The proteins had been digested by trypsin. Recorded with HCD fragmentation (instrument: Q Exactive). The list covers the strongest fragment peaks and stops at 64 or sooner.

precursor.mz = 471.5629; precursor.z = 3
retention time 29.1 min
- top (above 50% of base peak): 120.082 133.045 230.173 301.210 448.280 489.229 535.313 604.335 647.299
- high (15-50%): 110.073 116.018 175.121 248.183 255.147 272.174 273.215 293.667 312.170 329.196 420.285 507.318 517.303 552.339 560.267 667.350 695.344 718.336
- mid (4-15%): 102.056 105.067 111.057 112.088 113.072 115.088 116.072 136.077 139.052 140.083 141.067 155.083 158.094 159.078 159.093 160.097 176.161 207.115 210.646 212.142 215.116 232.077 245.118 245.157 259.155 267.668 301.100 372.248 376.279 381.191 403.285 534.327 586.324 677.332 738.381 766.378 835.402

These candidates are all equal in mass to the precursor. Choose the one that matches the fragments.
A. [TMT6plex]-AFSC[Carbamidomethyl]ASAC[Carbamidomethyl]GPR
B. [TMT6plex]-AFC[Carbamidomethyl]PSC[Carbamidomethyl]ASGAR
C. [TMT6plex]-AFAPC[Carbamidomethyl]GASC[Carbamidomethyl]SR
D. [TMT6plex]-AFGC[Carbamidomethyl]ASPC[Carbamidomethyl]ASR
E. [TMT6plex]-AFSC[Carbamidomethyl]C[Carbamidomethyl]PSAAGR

The answer is A, [TMT6plex]-AFSC[Carbamidomethyl]ASAC[Carbamidomethyl]GPR. Tally of matched b and y ions: 13 for A, 3 for B, 3 for C, 3 for D and 6 for E.

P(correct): 99%
Annotation:
301.210 b1
448.280 b2
647.299 y6
133.045 imm C(cam)
230.173 tag ion
489.229 y4
535.313 b3
120.082 imm F
560.267 y5
517.303 b3-H2O
329.196 y3
667.350 a4
255.147 y2-NH3
695.344 b4
175.121 y1
312.170 y3-NH3
718.336 y7
273.215 a1
420.285 a2
507.318 a3
272.174 y2
159.078 int. AS
158.094 y1-NH3
155.083 int. GP
112.088 imm R-NH3
766.378 b5
835.402 b6-H2O
232.077 int. C[Carbamidomethyl]A
141.067 int. AS-H2O
677.332 b4-H2O
245.118 y4++